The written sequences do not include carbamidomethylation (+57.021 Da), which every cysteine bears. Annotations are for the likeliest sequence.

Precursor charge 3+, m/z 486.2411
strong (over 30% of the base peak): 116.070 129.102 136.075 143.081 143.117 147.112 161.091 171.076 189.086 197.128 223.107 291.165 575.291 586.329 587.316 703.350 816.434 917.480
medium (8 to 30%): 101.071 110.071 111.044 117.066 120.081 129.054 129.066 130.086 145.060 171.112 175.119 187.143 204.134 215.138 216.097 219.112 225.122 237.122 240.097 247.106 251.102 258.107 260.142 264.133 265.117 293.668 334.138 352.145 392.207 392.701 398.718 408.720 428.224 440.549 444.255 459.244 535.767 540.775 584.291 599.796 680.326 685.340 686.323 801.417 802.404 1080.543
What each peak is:
147.112 → y1
291.165 → y3
428.224 → y4
575.291 → y5
703.350 → y6
816.434 → y7
408.720 → y7(2+)
917.480 → y8
459.244 → y8(2+)
1080.543 → y9
540.775 → y9(2+)
584.291 → y10(2+)
189.086 → b2
129.102 → y1-18
130.086 → y1-17
685.340 → y6-18
686.323 → y6-17
171.076 → b2-18
161.091 → a2
117.066 → int. GS-28
145.060 → int. GS
187.143 → int. TL-28
197.128 → int. TL-18
215.138 → int. TL
223.107 → int. SY-28
237.122 → int. YT-28
247.106 → int. YT-18
251.102 → int. SY
265.117 → int. YT
101.071 → immonium Q
110.071 → immonium H
120.081 → immonium F
136.075 → immonium Y
Sequences that fit:
1. TSTSYTLQFHGSK: very strong
PTMs: none
Elemental formula: C64H97N17O22
Precursor mass error: +1.4 ppm
Share of listed intensity explained: 63%
Backbone bonds with an ion: 10 of 12
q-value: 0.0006
Taxon: Dictyostelium discoideum
Measured neutral mass: 1455.701 Da
Stretches of unproven order: T1-S2, G11-S12

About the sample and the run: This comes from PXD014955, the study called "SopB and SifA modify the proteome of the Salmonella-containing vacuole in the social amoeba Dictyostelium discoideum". Species listed for the study: Dictyostelium discoideum and Salmonella enterica subsp. enterica serovar Typhimurium str. 14028S. The sample: fraction: gel slice 4. Proteolysis: trypsin. MS instrument: Q Exactive | fragmentation: HCD.